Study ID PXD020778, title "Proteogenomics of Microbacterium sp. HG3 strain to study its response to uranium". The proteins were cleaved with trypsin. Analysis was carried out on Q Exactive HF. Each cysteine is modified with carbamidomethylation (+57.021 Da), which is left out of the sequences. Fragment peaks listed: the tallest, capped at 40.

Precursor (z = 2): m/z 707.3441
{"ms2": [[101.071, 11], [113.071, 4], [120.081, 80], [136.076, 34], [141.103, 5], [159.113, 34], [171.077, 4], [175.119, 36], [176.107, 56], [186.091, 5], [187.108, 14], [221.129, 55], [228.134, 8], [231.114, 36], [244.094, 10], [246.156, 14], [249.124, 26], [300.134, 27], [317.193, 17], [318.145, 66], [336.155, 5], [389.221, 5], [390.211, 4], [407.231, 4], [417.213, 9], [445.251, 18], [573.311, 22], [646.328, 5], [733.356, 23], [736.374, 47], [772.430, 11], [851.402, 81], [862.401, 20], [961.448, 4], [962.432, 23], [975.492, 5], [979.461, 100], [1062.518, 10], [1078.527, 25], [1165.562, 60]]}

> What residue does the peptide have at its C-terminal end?
R (arginine).

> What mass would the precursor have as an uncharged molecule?
Evaluating 2 × (m/z − 1.00728) gives 1412.674 Da.

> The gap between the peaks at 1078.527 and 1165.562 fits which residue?
The gap amounts to 87.035; the matching residue is serine (S) at residue mass 87.032.

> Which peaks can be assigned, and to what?
175.119 -> y1, 246.156 -> y2, 317.193 -> y3, 445.251 -> y4, 573.311 -> y5, 736.374 -> y6, 851.402 -> y7, 979.461 -> y8, 1078.527 -> y9, 1165.562 -> y10, 249.124 -> b2, 336.155 -> b3, 961.448 -> y8-H2O, 962.432 -> y8-NH3, 231.114 -> b2-H2O, 318.145 -> b3-H2O, 417.213 -> b4-H2O, 221.129 -> a2, 159.113 -> internal SV-CO, 187.108 -> internal SV, 228.134 -> internal VQ, 244.094 -> internal QD, 101.071 -> immonium Q, 120.081 -> immonium F, 136.076 -> immonium Y

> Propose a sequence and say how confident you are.
FTSVQDYQQAAR [near certain, 99%]

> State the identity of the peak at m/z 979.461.
Identity of m/z 979.461: y8 - the last 8 residues (QDYQQAAR), charge 1+.

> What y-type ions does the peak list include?
y1, y2, y3, y4, y5, y6, y7, y8, y9 and y10.

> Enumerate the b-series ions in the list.
b2 and b3.

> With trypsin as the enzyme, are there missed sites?
There are none.